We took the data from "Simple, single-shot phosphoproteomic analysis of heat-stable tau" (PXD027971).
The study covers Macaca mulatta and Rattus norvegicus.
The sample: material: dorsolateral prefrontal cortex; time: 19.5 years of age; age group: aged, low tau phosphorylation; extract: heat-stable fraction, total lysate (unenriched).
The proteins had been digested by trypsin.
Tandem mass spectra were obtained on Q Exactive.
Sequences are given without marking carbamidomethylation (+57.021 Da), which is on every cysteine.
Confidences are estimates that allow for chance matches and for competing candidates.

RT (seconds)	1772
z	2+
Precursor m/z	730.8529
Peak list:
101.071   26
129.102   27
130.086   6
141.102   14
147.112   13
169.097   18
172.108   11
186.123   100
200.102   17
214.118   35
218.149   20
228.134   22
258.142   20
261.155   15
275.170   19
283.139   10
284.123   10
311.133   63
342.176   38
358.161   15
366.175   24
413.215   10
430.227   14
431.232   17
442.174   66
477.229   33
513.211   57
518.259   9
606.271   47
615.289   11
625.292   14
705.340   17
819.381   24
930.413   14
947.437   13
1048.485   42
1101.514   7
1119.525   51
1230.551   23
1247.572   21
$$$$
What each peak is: 147.112 y1 +K, 275.170 y2 +Q, 477.229 y4 +SD, 606.271 y5 +E, 705.340 y6 +V, 819.381 y7 +N, 947.437 y8 +Q, 1048.485 y9 +T, 1119.525 y10 +A, 1247.572 y11 +Q, 214.118 b2 +NV, 342.176 b3 +Q, 413.215 b4 +A, 129.102 y1-H2O, 130.086 y1-NH3, 258.142 y2-NH3, 930.413 y8-NH3, 1101.514 y10-H2O, 1230.551 y11-NH3, 615.289 y11-H2O++, 625.292 b6-NH3, 186.123 a2, 172.108 int QA-CO, 200.102 int QA, 228.134 int VQ, 101.071 immonium Q
Peptide candidates:
1) NVQATQNVESDQK (99%)
Modified residues: none; Elemental formula: C58H97N19O25; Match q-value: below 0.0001; Protein match: Protein phosphatase 1 regulatory subunit 17 (PPP1R17, G7MLJ2); Neutral mass: 1459.691 Da